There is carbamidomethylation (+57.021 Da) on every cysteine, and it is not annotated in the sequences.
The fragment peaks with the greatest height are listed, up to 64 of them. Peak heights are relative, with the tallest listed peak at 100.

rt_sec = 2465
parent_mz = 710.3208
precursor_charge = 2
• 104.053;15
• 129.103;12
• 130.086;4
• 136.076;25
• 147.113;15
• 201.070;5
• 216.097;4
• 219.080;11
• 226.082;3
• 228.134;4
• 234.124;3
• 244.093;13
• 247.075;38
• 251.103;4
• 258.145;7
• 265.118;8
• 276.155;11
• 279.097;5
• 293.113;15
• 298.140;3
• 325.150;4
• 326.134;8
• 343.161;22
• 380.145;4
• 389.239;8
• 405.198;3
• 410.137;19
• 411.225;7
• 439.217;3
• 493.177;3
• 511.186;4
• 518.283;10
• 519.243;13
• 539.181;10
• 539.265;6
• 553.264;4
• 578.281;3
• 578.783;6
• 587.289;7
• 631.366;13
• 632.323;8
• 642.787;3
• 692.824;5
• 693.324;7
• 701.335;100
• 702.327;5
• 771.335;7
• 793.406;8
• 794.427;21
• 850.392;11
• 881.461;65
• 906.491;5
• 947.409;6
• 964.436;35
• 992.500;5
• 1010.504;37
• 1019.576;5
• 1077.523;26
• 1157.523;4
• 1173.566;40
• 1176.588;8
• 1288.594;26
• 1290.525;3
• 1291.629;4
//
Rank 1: MDYESYLELEK
ID confidence: confident
Mass error: -0.4 ppm | Matched intensity: 54% | Bonds covered: 10 of 10 | Measured neutral mass: 1418.627 Da | Stretches of unproven order: none
Peak identities: 104.053 = imm M | 129.103 = y1-H2O | 130.086 = y1-NH3 | 136.076 = imm Y | 147.113 = y1 | 219.080 = a2 | 247.075 = b2 | 251.103 = internal SY | 258.145 = y2-H2O | 265.118 = internal YE-CO | 276.155 = y2 | 279.097 = internal DY | 293.113 = internal YE | 380.145 = internal YES | 389.239 = y3 | 410.137 = b3 | 511.186 = a4 | 518.283 = y4 | 539.181 = b4 | 578.281 = y9-H2O(2+) | 587.289 = y9(2+) | 631.366 = y5 | 794.427 = y6 | 881.461 = y7 | 992.500 = y8-H2O | 1010.504 = y8 | 1173.566 = y9 | 1288.594 = y10

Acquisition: Recorded for this sample: run type: standard. Precursor fragmentation: HCD. Source: synthetic peptides.